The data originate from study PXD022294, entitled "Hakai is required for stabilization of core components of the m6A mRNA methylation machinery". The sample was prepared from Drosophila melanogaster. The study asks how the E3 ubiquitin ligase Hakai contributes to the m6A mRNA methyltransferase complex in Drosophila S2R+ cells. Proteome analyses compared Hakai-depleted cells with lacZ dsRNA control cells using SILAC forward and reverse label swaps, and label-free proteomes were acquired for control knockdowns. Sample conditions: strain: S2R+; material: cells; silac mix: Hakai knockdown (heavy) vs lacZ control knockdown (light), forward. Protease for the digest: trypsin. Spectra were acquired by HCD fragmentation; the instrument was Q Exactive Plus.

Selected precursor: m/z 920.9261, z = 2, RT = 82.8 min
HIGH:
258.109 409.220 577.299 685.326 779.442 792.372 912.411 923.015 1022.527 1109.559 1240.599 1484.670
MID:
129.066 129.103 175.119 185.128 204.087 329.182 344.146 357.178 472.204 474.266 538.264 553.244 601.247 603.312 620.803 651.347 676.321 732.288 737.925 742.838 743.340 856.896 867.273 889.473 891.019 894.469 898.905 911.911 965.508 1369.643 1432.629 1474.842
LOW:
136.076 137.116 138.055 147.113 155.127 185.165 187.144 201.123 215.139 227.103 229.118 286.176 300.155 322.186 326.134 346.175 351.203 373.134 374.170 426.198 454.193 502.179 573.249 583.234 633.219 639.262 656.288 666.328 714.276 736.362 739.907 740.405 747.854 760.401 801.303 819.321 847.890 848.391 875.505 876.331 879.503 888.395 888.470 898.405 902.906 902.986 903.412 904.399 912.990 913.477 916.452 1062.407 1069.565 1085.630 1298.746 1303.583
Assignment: GAEVDEMSGADKLESFR
Probability: 99%
Competing matches: nothing close
Modifications: none | Elemental formula: C76H121N21O30S | Calculated mass: 1839.8309 Da | Backbone bonds with an ion: 15 of 16 | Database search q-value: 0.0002 | Protein match: Xaa-Pro aminopeptidase ApepP (ApepP, Q9VJG0) | Species: Drosophila melanogaster | Observed mass: 1839.838 Da
Peak identities: 129.066 (b2), 175.119 (y1), 201.123 (int EV-CO), 229.118 (int EV), 258.109 (b3), 300.155 (int AEV), 322.186 (y2), 326.134 (int EVD-H2O), 329.182 (a4), 344.146 (int EVD), 357.178 (b4), 409.220 (y3), 454.193 (b5-H2O), 472.204 (b5), 538.264 (y4), 573.249 (a6), 583.234 (b6-H2O), 601.247 (b6), 620.803 (y11²⁺), 651.347 (y5), 676.321 (y12-H2O²⁺), 685.326 (y12²⁺), 714.276 (b7-H2O), 732.288 (b7), 742.838 (y13²⁺), 743.340 (y13²⁺ iso1), 779.442 (y6), 792.372 (y14²⁺), 801.303 (b8-H2O), 819.321 (b8), 847.890 (y15-H2O²⁺), 848.391 (y15-H2O²⁺ iso1), 856.896 (y15²⁺), 894.469 (y7), 911.911 (parent-H2O²⁺), 912.411 (parent-NH3²⁺), 965.508 (y8), 1022.527 (y9), 1062.407 (b11), 1109.559 (y10), 1240.599 (y11), 1303.583 (b13), 1369.643 (y12), 1432.629 (b14), 1484.670 (y13)